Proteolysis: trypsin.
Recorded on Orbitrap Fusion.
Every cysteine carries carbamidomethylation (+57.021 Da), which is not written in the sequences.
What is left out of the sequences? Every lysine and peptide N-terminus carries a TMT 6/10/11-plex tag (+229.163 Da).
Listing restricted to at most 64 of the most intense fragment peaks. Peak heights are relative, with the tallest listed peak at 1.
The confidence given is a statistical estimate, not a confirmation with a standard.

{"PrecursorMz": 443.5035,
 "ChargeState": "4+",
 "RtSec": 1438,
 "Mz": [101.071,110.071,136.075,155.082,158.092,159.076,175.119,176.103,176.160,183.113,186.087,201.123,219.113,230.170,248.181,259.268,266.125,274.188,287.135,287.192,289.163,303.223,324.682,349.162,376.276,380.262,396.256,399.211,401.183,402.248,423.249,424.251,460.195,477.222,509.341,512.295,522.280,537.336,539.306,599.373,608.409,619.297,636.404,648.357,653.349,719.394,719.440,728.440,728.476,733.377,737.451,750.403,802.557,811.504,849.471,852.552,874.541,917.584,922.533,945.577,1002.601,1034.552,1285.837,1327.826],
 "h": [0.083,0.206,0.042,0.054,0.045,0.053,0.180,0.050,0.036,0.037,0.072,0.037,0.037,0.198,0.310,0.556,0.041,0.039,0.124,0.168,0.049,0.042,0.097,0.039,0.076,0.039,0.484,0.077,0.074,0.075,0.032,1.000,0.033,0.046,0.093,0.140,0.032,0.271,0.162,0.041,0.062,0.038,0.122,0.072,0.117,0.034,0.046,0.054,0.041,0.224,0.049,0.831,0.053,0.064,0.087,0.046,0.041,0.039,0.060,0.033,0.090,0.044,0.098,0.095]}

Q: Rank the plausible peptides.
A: GHIVTGQVPNHQVR, very strong

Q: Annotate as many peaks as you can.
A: y1 175.119, y2 274.188, y3 402.248, y4 539.306, y5 653.349, y6 750.403, y7 849.471, y9 1034.552, b1 287.192, b2 424.251, b3 537.336, b4 636.404, b5 737.451, b7 922.533, y1-NH3 158.092, y4-NH3 522.280, y6-NH3 733.377, b5-H2O 719.440, a2 396.256, a3 509.341, a4 608.409, TG internal 159.076, VT-H2O internal 183.113, GQ internal 186.087, VT internal 201.123, HQ internal 266.125, TGQ internal 287.135, PNH internal 349.162, PNHQ internal 477.222, imm Q 101.071, imm H 110.071, tag ion 230.170

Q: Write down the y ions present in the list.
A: y1, y2, y3, y4, y5, y6, y7 and y9.